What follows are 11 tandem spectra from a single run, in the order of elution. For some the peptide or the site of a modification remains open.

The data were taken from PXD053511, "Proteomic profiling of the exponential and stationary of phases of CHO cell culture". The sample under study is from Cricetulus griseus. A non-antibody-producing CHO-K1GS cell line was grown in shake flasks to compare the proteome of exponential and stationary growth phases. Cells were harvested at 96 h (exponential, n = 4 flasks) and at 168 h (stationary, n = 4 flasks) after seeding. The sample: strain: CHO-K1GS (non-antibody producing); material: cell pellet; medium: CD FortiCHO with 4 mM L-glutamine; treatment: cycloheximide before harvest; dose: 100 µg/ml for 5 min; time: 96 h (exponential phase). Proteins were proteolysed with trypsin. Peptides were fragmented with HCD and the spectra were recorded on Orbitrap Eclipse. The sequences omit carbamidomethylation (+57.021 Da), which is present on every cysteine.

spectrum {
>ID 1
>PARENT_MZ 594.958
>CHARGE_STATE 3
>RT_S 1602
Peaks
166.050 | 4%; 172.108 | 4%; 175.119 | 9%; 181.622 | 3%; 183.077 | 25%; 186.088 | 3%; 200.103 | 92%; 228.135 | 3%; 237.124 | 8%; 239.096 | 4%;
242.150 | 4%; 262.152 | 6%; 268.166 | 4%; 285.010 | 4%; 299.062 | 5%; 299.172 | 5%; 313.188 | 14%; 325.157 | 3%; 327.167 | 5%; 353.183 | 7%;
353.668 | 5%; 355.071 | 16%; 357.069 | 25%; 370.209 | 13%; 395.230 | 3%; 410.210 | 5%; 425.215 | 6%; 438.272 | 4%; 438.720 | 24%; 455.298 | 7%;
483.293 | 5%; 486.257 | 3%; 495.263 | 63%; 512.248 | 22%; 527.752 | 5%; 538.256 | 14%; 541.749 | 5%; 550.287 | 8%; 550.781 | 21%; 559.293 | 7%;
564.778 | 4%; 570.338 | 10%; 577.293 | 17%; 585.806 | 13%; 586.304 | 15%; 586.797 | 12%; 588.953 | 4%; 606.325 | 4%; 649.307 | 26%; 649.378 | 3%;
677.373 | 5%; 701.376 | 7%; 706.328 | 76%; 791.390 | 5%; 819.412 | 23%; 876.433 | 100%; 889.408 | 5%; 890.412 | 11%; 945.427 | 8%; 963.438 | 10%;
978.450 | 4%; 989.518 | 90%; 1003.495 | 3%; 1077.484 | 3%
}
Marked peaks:
* 175.119 = y1
* 172.108 = y3++
* 570.338 = y6
* 701.376 = y7
* 945.427 = b9
* 541.749 = b10++
* 588.953 = precursor-H2O+++
Rank 1: RGGTVETEDHMGGIPAR (prob. 0.90)
Modified residues: none | Observed mass: 1781.852 Da

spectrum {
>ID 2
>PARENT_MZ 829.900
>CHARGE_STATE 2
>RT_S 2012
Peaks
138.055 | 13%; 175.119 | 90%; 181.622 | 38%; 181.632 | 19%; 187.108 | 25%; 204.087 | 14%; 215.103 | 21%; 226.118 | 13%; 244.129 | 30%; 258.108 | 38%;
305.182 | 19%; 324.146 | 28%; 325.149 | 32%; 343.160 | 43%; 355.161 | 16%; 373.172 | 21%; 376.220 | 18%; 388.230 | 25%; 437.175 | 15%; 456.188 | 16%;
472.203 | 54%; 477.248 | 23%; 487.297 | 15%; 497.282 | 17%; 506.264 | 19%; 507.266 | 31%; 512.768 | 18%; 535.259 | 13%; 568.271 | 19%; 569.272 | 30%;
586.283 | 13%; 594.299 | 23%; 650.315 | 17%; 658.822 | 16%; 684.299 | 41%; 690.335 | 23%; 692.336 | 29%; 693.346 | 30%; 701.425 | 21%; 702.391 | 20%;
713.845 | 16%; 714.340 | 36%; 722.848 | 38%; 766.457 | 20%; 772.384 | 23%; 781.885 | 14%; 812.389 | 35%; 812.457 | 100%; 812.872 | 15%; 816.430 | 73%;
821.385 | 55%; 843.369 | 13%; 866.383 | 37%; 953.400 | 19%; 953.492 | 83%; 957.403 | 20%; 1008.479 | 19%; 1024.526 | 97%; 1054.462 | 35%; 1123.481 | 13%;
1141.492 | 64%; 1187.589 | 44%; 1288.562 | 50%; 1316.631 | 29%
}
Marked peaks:
* 175.119 = y1
* 388.230 = y3
* 487.297 = y4
* 702.391 = y6
* 816.430 = y7
* 953.492 = y8
* 477.248 = y8++
* 1024.526 = y9
* 512.768 = y9++
* 1187.589 = y10
* 594.299 = y10++
* 1316.631 = y11
* 658.822 = y11++
* 722.848 = y12++
* 772.384 = y13++
* 215.103 = b2
* 343.160 = b3
* 472.203 = b4
* 843.369 = b7
* 957.403 = b8
* 713.845 = y12-H2O++
* 714.340 = y12-NH3++
* 325.149 = b3-H2O
* 684.299 = b12-H2O++
* 187.108 = a2
* 821.385 = precursor-NH3++
* 258.108 = int(QE)
Rank 1: DVQEYAHNQSVNVR (prob. 0.99)
Modified residues: none | Observed mass: 1657.785 Da

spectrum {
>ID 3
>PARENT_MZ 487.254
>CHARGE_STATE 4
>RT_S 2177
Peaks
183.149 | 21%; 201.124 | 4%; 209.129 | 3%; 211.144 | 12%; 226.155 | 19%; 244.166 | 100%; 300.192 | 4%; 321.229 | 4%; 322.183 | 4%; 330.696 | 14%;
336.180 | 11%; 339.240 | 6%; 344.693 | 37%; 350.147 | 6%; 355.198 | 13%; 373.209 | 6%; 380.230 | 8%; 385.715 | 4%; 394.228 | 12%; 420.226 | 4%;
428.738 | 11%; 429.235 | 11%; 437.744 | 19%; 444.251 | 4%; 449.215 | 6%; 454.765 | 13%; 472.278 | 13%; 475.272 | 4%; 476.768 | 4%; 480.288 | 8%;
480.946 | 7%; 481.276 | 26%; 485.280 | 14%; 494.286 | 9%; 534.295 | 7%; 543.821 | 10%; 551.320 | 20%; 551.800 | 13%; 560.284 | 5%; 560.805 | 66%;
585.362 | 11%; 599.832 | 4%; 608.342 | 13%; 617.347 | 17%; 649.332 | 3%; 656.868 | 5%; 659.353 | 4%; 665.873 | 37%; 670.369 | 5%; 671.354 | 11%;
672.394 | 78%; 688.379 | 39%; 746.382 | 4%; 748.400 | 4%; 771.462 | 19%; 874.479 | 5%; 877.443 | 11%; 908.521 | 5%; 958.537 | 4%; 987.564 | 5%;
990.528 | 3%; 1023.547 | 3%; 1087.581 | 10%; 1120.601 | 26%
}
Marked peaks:
* 244.166 = y2
* 373.209 = y3
* 472.278 = y4
* 688.379 = b6
* 344.693 = b6++
* 226.155 = y2-H2O
* 355.198 = y3-H2O
* 670.369 = b6-H2O
* 671.354 = b6-NH3
* 336.180 = b6-NH3++
* 649.332 = precursor+++
* 300.192 = int(IVS)
Rank 1: RVTFPSDEDIVSGAVEPK (prob. 0.60); something else (prob. 0.40)
Observed mass: 1944.987 Da

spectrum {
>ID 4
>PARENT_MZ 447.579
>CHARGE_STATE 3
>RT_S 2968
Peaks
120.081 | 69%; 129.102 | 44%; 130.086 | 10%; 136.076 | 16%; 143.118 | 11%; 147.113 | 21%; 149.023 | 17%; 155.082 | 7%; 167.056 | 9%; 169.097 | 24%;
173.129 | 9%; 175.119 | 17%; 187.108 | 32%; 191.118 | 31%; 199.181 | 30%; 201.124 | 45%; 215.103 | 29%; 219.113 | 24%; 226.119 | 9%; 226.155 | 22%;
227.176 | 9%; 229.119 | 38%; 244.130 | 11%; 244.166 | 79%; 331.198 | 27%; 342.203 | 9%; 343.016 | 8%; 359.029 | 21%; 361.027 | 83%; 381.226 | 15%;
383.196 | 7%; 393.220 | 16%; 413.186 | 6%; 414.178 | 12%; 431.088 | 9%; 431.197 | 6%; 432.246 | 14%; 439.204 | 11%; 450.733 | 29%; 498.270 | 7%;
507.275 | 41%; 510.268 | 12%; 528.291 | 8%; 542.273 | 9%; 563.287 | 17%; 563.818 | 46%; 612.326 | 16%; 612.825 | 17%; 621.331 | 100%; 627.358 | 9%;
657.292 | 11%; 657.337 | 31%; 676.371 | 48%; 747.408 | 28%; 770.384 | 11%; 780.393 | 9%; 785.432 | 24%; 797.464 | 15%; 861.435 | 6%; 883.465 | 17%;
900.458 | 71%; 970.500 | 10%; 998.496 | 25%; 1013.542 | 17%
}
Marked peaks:
* 147.113 = y1
* 244.166 = y2
* 381.226 = y3
* 191.118 = y3++
* 510.268 = y4
* 657.337 = y5
* 785.432 = y6
* 393.220 = y6++
* 900.458 = y7
* 450.733 = y7++
* 1013.542 = y8
* 507.275 = y8++
* 563.818 = y9++
* 621.331 = y10++
* 215.103 = b2
* 129.102 = y1-H2O
* 130.086 = y1-NH3
* 226.155 = y2-H2O
* 498.270 = y8-H2O++
* 612.326 = y10-H2O++
* 187.108 = a2
* 199.181 = int(LI-CO)
* 201.124 = int(DL-CO)
* 227.176 = int(LI)
* 229.119 = int(DL)
* 244.130 = int(DK)
* 342.203 = int(DLI)
* 414.178 = int(FEH)
* 542.273 = int(KFEH)
* 120.081 = F immonium
* 612.825 = y10-H2O++ isotope
Rank 1: VDLIDKFEHPK (prob. 0.99)
Modified residues: none | Observed mass: 1339.715 Da
Likely co-fragmented peptide: FALMTPSK [z=2] - b2 219.113, y3 331.198, y4 432.246, y5 563.287, y6 676.371, y7 747.408

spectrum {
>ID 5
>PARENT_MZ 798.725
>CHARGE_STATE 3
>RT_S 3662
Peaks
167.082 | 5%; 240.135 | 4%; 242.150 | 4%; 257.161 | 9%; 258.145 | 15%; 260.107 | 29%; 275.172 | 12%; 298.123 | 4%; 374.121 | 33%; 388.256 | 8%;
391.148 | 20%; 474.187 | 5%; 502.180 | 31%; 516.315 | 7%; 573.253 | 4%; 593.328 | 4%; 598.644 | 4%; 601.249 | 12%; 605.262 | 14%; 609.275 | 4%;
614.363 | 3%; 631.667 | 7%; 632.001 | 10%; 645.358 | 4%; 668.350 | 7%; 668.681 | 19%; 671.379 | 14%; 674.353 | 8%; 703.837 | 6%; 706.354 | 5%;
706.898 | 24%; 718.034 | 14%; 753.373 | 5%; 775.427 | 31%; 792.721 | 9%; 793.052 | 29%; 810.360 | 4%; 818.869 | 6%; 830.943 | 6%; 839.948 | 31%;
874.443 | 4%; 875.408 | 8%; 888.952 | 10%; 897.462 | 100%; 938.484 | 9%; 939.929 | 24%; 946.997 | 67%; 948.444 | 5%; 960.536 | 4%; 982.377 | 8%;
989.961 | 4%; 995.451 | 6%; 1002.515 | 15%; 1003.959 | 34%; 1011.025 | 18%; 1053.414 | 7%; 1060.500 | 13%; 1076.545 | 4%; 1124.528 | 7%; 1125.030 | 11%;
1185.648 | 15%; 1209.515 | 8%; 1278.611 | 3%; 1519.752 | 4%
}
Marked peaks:
* 275.172 = y2
* 388.256 = y3
* 516.315 = y4
* 645.358 = y5
* 960.536 = y8
* 1185.648 = y10
* 593.328 = y10++
* 671.379 = y11++
* 706.898 = y12++
* 775.427 = y13++
* 839.948 = y14++
* 897.462 = y15++
* 946.997 = y16++
* 1011.025 = y17++
* 674.353 = y17+++
* 1076.545 = y18++
* 718.034 = y18+++
* 374.121 = b3
* 502.180 = b4
* 601.249 = b5
* 982.377 = b8
* 1053.414 = b9
* 1209.515 = b10
* 605.262 = b10++
* 818.869 = b14++
* 875.408 = b15++
* 939.929 = b16++
* 1003.959 = b17++
* 1060.500 = b18++
* 1124.528 = b19++
* 257.161 = y2-H2O
* 258.145 = y2-NH3
* 830.943 = y14-H2O++
* 888.952 = y15-NH3++
* 938.484 = y16-NH3++
* 1002.515 = y17-NH3++
* 810.360 = b14-NH3++
* 995.451 = b17-NH3++
* 474.187 = a4
* 573.253 = a5
* 792.721 = precursor-H2O+++
* 793.052 = precursor-NH3+++
* 242.150 = int(QL)
* 260.107 = int(MQ)
* 391.148 = int(MMQ)
* 1125.030 = b19++ isotope
Rank 1: [Gln->pyro-Glu]-QMMQVDEHARPQTTLEQLQK (prob. 0.99)
Modified residues: cyclisation to pyroglutamate on the N-terminus | Observed mass: 2393.153 Da

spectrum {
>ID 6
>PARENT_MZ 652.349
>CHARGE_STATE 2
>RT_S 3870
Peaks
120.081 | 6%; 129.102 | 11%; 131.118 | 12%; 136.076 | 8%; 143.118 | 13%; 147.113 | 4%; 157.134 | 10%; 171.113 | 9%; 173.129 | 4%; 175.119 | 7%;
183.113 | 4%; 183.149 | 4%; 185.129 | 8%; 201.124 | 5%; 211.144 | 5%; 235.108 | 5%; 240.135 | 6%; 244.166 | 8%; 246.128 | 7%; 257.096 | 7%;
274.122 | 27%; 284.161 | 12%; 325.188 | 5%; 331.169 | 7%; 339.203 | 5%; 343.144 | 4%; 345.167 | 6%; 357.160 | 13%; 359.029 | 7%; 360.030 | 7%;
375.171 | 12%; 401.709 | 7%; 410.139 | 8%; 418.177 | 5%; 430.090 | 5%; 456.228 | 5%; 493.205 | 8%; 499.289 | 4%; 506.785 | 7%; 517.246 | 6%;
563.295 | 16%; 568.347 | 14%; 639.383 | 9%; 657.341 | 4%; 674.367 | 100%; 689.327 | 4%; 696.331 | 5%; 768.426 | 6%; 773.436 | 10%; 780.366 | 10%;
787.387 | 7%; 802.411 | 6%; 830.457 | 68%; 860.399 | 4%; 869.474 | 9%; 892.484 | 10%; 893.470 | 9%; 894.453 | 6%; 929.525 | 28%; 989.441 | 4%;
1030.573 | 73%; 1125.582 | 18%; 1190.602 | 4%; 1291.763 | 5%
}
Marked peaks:
* 175.119 = y1
* 674.367 = y6
* 773.436 = y7
* 830.457 = y8
* 929.525 = y9
* 1030.573 = y10
* 1190.602 = y11
* 274.122 = b2
* 375.171 = b3
* 657.341 = y6-NH3
* 506.785 = y10-H2O++
* 357.160 = b3-H2O
* 456.228 = b4-H2O
* 246.128 = a2
* 143.118 = int(GL-CO)
* 171.113 = int(GL)
* 173.129 = int(TV-CO)
* 183.113 = int(TV-H2O)
* 201.124 = int(TV)
* 418.177 = int(CTVG)
Rank 1: ICTVGVPMGLTR (prob. 0.99)
Modified residues: only the fixed ones | Observed mass: 1302.683 Da

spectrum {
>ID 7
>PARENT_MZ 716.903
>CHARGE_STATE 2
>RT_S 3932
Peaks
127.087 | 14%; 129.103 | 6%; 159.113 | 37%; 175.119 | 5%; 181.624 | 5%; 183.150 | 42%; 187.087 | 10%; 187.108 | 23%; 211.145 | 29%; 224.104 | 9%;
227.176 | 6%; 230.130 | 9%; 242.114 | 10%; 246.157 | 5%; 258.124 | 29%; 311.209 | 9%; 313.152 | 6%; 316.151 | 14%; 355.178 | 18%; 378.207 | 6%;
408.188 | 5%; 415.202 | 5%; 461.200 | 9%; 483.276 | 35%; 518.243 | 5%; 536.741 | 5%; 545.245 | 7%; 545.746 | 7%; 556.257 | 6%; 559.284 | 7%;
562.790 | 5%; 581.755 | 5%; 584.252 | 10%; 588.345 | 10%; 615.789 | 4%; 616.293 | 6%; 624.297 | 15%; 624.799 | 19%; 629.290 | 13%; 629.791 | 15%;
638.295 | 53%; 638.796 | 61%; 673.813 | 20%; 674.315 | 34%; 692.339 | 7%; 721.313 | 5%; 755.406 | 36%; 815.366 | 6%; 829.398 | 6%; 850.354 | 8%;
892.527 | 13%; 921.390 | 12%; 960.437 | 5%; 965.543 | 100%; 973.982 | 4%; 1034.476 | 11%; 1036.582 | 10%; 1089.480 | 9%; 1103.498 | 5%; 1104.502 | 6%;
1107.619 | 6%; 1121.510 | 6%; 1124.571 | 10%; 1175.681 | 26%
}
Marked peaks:
* 559.284 = y5
* 755.406 = y7
* 378.207 = y7++
* 965.543 = y9
* 483.276 = y9++
* 1175.681 = y11
* 588.345 = y11++
* 258.124 = b2
* 355.178 = b3
* 129.103 = y1-H2O
* 230.130 = a2
Rank 1: AWPIPLPVHSTSK (prob. 0.90)
Modified residues: none | Observed mass: 1431.791 Da

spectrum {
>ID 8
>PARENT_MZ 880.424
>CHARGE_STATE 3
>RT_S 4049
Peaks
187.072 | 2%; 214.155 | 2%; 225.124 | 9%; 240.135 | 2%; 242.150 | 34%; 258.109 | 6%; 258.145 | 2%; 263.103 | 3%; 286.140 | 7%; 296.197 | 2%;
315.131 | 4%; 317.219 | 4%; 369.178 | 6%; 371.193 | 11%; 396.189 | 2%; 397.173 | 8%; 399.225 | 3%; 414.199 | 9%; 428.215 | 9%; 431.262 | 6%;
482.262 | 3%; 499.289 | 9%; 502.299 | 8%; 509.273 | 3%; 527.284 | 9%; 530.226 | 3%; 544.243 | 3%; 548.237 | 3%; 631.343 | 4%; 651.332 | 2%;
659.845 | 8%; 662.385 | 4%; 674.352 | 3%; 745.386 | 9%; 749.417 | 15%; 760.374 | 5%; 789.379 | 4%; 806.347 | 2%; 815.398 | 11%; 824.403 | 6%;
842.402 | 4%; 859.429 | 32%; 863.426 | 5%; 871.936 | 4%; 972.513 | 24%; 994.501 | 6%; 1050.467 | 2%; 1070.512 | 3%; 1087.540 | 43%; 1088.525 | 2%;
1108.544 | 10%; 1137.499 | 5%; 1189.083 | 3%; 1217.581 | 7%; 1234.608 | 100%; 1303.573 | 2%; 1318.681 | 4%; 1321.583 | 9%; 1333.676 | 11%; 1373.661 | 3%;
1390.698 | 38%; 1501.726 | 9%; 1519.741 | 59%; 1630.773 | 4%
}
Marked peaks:
* 662.385 = y6
* 749.417 = y7
* 994.501 = y9
* 1108.544 = y10
* 1318.681 = y12
* 659.845 = y12++
* 1189.083 = y22++
* 263.103 = b2
* 806.347 = b7
* 1050.467 = b9
* 1137.499 = b10
* 1321.583 = b12
* 863.426 = y8-NH3
* 651.332 = y12-NH3++
* 1303.573 = b12-H2O
Rank 1: FDGSENRPFSPSPLNNMSSTVTVR (prob. 0.90)
Modified residues: none | Observed mass: 2638.250 Da
Likely co-fragmented peptide: IQEGVFDINNEANGIK [z=2] - b2 242.150, y3 317.219, b3 371.193, b4 428.215, y4 431.262, y5 502.299, b5 527.284, y6 631.343, b6 674.352, y7 745.386, b7 789.379, y8 859.429, y9 972.513, y10 1087.540, y11 1234.608, y12 1333.676, y13 1390.698, y14 1519.741

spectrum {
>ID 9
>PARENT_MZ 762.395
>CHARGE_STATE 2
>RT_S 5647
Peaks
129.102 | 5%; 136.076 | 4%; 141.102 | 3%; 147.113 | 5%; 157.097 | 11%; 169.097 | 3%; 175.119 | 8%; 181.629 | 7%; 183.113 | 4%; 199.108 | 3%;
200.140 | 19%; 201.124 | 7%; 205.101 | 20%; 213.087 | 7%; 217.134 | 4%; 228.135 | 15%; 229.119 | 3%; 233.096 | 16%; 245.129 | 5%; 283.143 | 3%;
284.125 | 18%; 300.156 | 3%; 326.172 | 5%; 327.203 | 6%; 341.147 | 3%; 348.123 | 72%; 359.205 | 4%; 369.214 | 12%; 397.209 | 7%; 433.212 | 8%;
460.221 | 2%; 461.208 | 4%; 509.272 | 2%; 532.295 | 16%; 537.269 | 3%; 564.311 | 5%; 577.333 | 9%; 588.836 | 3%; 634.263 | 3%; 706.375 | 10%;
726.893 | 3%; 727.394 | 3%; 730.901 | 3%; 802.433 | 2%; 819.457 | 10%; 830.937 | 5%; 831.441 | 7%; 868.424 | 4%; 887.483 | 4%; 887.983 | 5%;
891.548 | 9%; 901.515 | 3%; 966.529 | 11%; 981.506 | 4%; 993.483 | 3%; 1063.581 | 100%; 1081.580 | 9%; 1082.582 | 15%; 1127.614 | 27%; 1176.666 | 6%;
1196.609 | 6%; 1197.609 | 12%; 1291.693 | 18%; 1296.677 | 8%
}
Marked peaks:
* 175.119 = y1
* 577.333 = y5
* 706.375 = y6
* 819.457 = y7
* 966.529 = y8
* 1063.581 = y9
* 532.295 = y9++
* 1176.666 = y10
* 588.836 = y10++
* 1291.693 = y11
* 233.096 = b2
* 348.123 = b3
* 461.208 = b4
* 802.433 = y7-NH3
* 205.101 = a2
* 433.212 = a4
* 201.124 = int(DL-CO)
* 217.134 = int(PF-CO)
* 229.119 = int(DL)
* 245.129 = int(PF)
* 326.172 = int(DLP)
Rank 1: TMDLPFLETSTLR (prob. 0.99)
Modified residues: none | Observed mass: 1522.775 Da

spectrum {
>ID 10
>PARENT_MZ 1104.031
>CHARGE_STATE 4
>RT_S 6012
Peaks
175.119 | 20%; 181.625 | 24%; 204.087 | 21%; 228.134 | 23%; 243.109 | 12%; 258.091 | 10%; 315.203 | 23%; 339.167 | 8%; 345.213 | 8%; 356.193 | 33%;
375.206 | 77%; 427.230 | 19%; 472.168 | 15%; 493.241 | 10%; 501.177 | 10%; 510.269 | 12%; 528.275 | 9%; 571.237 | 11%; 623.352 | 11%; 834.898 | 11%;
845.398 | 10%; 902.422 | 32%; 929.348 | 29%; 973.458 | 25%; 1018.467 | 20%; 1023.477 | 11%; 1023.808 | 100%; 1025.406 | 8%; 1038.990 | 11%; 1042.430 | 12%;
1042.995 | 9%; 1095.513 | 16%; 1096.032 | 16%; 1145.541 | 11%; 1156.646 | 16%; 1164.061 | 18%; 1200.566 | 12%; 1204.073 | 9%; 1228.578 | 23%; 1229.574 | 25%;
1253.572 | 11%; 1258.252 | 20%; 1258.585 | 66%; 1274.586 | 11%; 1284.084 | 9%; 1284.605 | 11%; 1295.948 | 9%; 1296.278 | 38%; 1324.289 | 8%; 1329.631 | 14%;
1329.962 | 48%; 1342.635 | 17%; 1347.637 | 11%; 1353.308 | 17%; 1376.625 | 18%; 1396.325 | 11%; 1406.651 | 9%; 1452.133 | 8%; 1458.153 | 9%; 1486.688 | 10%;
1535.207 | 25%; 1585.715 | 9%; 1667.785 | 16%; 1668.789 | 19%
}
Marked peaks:
* 375.206 = y3
* 1156.646 = y10
* 1038.990 = y18++
* 1258.252 = y33+++
* 1295.948 = y34+++
* 1329.631 = y35+++
* 1353.308 = y36+++
* 228.134 = b2
* 356.193 = b3
* 427.230 = b4
* 528.275 = b5
* 1274.586 = y22-H2O++
* 339.167 = b3-NH3
* 510.269 = b5-H2O
* 623.352 = b6-H2O
* 1258.585 = y33+++ isotope
* 1296.278 = y34+++ isotope
* 1329.962 = y35+++ isotope
Rank 1: LNQATISSNRPGLFYGQCSEICGSNHSFMPIVLEMVPMK (prob. 0.90)
Modified residues: only the fixed ones | Observed mass: 4412.095 Da

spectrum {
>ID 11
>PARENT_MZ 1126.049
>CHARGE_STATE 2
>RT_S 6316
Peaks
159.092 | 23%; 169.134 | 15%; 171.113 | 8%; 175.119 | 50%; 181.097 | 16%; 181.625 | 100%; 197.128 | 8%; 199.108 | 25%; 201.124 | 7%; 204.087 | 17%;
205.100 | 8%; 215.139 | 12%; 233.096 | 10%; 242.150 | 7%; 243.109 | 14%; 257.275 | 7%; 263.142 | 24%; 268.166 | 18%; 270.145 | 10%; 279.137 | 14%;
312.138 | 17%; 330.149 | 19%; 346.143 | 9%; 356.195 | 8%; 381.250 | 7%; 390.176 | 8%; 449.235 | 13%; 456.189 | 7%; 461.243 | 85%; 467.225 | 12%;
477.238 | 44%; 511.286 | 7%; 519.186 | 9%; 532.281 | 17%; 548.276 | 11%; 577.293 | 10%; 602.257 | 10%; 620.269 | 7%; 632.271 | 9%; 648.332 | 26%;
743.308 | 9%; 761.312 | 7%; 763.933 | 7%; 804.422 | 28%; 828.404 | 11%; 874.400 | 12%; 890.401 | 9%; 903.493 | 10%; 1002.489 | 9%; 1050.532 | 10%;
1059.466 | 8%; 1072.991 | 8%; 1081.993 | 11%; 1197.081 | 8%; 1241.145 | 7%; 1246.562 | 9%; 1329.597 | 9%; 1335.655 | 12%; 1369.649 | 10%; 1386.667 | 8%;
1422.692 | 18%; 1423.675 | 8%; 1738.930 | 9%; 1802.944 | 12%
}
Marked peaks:
* 263.142 = y2
* 461.243 = y4
* 532.281 = y5
* 632.271 = b5
* 761.312 = b6
* 874.400 = b7
* 1246.562 = b11
* 467.225 = b4-H2O
* 743.308 = b6-H2O
* 1329.597 = b12-H2O
* 215.139 = a2
* 270.145 = int(APT)
* 312.138 = int(PTM-H2O)
* 330.149 = int(PTM)
* 356.195 = int(INQ)
* 519.186 = int(NQM[Oxidation]E)
Rank 1: EINQM[Oxidation]EISGDITLTSAAPTMI (prob. 0.90)
Modified residues: oxidation on M5 | Observed mass: 2250.083 Da